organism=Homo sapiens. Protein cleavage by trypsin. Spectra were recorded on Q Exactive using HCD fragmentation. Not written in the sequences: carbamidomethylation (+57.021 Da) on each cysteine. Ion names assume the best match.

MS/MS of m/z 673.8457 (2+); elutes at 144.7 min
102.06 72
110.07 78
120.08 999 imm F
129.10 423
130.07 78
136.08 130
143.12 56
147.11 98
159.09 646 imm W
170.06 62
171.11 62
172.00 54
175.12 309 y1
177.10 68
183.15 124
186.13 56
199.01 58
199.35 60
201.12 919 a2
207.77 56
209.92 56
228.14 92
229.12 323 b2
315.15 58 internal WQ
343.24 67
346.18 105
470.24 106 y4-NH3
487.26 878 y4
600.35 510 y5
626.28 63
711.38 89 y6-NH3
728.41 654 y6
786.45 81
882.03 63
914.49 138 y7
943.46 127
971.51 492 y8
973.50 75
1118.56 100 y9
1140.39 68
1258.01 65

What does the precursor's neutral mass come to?
It is 1345.677 Da, since (m/z − 1.00728) × 2 gives that value.

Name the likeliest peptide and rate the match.
- DIFGWQLPNTR | 99%

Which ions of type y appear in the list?
y1, y4, y5, y6, y7, y8 and y9.